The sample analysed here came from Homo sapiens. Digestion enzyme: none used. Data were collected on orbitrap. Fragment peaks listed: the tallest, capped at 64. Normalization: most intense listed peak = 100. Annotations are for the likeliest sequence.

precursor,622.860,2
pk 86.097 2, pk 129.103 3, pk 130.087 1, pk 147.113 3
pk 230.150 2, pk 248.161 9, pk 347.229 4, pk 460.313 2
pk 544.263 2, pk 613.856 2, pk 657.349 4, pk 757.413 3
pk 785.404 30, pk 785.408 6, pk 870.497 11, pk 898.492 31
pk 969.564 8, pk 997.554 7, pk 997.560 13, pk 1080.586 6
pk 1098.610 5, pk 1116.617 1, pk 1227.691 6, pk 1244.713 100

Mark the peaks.
immonium L/I 86.097; y1-H2O 129.103; y1-NH3 130.087; y1 147.113; y2-H2O 230.150; y2 248.161; y3 347.229; y4 460.313; b4 544.263; precursor-H2O(2+) 613.856; b5 657.349; a6 757.413; b6 785.404; a7 870.497; b7 898.492; a8 969.564; b8 997.560; b9 1098.610; precursor 1244.713

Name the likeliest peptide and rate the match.
RSYHLQIVTK (0.99)

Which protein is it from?
Indoleamine 2,3-dioxygenase 1 (IDO1, P14902), residues 343 to 352.

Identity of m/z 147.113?
The peak at m/z 147.113 comes from y1, that is, the last residue (K), charge 1+.